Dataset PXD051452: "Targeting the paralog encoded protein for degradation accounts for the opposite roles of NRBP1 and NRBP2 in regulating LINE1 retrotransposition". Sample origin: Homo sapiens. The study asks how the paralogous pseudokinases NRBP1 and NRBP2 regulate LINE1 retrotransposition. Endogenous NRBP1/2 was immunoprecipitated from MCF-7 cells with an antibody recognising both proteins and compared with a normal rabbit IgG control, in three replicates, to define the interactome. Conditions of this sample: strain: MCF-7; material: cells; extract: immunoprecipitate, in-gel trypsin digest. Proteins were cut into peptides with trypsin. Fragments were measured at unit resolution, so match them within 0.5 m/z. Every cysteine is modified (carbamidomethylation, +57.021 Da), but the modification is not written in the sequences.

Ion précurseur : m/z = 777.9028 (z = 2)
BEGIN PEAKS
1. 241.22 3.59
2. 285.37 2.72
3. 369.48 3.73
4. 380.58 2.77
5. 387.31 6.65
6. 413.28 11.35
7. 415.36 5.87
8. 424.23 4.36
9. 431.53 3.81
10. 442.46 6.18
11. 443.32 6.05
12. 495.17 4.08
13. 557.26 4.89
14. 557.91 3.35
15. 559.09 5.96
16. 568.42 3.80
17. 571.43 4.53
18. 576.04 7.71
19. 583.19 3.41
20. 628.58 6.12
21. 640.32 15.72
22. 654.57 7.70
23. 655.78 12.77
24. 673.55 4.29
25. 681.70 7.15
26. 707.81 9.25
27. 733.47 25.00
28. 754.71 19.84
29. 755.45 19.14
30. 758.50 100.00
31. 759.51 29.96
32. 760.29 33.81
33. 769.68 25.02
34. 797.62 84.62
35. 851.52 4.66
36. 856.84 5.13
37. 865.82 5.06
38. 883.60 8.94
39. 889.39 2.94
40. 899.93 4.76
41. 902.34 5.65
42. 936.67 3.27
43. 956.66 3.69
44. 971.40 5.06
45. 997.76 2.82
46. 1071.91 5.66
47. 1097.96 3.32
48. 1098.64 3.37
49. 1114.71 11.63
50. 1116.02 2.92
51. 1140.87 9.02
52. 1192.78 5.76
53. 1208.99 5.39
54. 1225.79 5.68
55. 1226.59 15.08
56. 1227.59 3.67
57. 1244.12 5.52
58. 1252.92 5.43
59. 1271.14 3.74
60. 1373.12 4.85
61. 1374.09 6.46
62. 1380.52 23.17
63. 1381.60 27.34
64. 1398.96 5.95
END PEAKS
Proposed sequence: (+26.02)-REEAAVDAQQQKR
Confidence: fairly confident
Error: +0.0 ppm
Explained intensity: 44%
Bond coverage: 5 of 12
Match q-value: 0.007
Protein: Plectin (PLEC, Q15149)
Stretches of unproven order: R1-E3, V6-D7, A8-Q10, Q11-K12
What each peak is: 285.37 y2-H2O, 413.28 a3 or y3-H2O, 424.23 b3-NH3, 431.53 y3, 495.17 b4-NH3, 557.91 y10++, 583.19 b5, 758.50 y6, 759.51 y6 isotope, 797.62 b7, 851.52 b8-NH3, 1114.71 y10, 1225.79 y11-H2O, 1226.59 y11-NH3, 1227.59 y11-NH3 isotope, 1380.52 b12